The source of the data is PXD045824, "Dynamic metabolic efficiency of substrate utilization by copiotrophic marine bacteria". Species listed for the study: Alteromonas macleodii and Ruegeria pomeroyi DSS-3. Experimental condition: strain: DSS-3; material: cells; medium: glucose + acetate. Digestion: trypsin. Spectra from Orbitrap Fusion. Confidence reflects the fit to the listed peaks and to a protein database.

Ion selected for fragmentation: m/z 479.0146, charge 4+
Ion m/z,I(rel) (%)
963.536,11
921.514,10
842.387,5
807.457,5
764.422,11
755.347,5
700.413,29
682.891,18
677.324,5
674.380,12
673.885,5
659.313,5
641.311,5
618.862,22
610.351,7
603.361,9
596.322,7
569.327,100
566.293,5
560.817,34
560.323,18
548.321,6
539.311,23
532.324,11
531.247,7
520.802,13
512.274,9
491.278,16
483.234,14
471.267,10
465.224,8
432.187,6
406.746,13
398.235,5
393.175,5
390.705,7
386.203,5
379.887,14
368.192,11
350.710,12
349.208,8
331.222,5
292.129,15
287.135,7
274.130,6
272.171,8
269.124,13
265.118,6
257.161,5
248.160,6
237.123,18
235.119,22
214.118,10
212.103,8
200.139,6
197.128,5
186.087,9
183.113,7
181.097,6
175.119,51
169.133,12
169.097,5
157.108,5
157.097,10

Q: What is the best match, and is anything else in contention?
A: VGGATYQVPVEVRPERR
Probability correct: 99%
Not ruled out: none found

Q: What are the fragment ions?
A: 157.097 = b2, 157.108 = y1-H2O, 169.133 = internal VP-CO, 175.119 = y1, 186.087 = internal GGA, 197.128 = internal VP, 214.118 = b3, 237.123 = internal TY-CO, 265.118 = internal TY, 287.135 = internal GGAT, 292.129 = internal YQ, 331.222 = y2, 368.192 = b5-H2O, 379.887 = y9³⁺, 386.203 = b5, 393.175 = internal TYQ, 398.235 = y6-NH3²⁺, 406.746 = y6²⁺, 471.267 = y7²⁺, 520.802 = y8²⁺, 560.323 = y9-H2O²⁺, 560.817 = y9-NH3²⁺, 569.327 = y9²⁺, 610.351 = y10-NH3²⁺, 618.862 = y10²⁺, 659.313 = b7-H2O, 673.885 = y11-H2O²⁺, 674.380 = y11-NH3²⁺, 677.324 = b7, 682.891 = y11²⁺, 764.422 = y12²⁺

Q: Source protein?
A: Small ribosomal subunit protein uS7 (rpsG, Q5LMR3, Ruegeria pomeroyi), residues 80 to 96.

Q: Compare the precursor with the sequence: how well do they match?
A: The theoretical m/z is 479.0142, which gives an error of +0.7 ppm.